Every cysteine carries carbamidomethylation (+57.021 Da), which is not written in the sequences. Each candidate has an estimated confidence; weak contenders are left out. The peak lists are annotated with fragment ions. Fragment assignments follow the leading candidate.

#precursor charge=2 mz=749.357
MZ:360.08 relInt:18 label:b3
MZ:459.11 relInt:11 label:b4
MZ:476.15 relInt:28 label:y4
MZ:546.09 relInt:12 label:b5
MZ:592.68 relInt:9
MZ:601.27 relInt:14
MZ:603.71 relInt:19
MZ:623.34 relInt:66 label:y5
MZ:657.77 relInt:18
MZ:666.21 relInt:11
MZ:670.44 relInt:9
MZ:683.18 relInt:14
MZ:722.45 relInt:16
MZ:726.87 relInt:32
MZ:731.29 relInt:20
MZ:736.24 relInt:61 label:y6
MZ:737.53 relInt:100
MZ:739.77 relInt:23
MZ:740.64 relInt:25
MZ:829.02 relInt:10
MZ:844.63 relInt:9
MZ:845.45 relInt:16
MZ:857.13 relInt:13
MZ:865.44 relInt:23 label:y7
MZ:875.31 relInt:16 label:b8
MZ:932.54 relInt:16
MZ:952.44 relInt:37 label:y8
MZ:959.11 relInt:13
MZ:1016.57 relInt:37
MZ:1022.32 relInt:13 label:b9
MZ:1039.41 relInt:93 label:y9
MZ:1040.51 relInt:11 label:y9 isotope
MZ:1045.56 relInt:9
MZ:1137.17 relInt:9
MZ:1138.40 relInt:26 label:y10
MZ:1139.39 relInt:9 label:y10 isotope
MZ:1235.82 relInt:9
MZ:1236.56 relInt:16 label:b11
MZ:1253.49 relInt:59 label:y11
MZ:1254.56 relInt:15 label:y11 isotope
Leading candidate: TE[+14.0157]DVSSEIFDVSR (confidence 85%); anything else (confidence 15%)
Elemental formula: C63H100N16O26
Matched intensity: 53%
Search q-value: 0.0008
Protein's organism: Homo sapiens
Neutral mass: 1496.699 Da
Order not fixed by the main ion series: T1-E2, D10-V11, S12-R13

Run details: The sample material stems from Homo sapiens. CHAPS lysis, anti-NRBP1/2 or IgG immunoprecipitation on Protein G Dynabeads, 4–12% Bis-Tris gel, in-gel trypsin digestion; nanoLC C18 on LTQ Orbitrap XL (TOP5) or Orbitrap Elite (TOP25), data-dependent acquisition. Experimental condition: strain: MCF-7; material: cells; extract: immunoprecipitate, in-gel trypsin digest. For digestion, trypsin was used. Fragment tolerance: 0.5 m/z.